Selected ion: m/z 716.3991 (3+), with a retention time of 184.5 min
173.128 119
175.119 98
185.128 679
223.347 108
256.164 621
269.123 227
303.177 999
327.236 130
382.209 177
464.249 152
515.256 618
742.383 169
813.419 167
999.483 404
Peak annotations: 175.119 is y1, 303.177 is y2, 515.256 is y4, 742.383 is y6, 813.419 is y7, 999.483 is y9, 185.128 is b2, 256.164 is b3, 269.123 is int(PGN), 382.209 is int(PGNI)
Best hit: LAAVPGNIVLSLGEANLPDQR
Confidence in the match: 90%
Mods: none
Error: +0.4 ppm
Matched intensity: 89%
Bond coverage: 8 of 20
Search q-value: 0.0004
Order not fixed by the main ion series: L1-A2, V4-L12, G13-E14, N16-L17, P18-D19

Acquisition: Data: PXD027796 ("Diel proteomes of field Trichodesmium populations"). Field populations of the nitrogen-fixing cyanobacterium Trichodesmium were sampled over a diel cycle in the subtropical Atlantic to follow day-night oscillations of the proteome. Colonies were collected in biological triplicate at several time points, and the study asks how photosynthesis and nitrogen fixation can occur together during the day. Conditions of this sample: organism: Trichodesmium; material: colonies of mixed morphology; setting: open ocean surface, subtropical Atlantic; extract: SDS protein extract, tryptic digest. The digest was prepared with trypsin. Measured on Q Exactive HF.